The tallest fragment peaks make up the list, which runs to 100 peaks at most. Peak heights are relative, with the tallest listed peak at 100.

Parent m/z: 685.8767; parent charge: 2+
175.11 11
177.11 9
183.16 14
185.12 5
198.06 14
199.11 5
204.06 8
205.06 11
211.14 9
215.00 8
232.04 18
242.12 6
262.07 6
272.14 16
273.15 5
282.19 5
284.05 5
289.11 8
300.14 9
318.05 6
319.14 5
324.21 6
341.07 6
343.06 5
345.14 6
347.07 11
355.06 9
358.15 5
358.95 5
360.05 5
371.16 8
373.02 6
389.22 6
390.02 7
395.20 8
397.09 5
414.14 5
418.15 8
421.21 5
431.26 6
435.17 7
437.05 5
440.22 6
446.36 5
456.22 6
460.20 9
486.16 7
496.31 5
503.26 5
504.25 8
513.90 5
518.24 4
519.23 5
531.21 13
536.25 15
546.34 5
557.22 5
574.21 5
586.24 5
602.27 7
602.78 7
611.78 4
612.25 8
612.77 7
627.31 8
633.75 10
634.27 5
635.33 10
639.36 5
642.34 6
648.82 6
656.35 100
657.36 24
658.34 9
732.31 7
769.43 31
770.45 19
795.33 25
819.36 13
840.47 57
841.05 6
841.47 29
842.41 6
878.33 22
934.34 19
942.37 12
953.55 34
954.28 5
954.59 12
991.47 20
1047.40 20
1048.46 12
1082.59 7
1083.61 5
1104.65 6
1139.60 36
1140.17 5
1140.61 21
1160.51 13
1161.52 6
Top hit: AC[Carbamidomethyl]GELAIPIALSR
Reliability: very strong, 99%
Elemental formula: C59H103N17O18S
Monoisotopic mass: 1369.7388 Da
Precursor mass error: +0.1 ppm
Backbone bonds with an ion: 9 of 12
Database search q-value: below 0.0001
Protein match: DUF1092 family protein (Tery_4728, Q10VN5)
Position in protein: 90-102
Species: Trichodesmium erythraeum
Precursor neutral mass: 1369.739 Da
Marked peaks:
656.35  y6
840.47  y8
1139.60  y11
953.55  y9
769.43  y7
657.36  y6 isotope
770.45  y7 isotope
232.04  b2
531.21  b5
175.11  y1
418.15  b4
204.06  a2
289.11  b3
602.27  b6
390.02  a4
1082.59  y10
262.07  y2
574.21  a6
639.36  y6-NH3
358.15  y3-NH3
503.26  a5
1083.61  y10 isotope
446.36  y4

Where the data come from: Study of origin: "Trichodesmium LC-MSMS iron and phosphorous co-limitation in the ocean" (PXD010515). The origin of the sample is Trichodesmium erythraeum IMS101. Sample details: strain: IMS101. The proteins were cleaved with trypsin. Instrument | Orbitrap Fusion. Fragment m/z values are accurate only to about 0.5.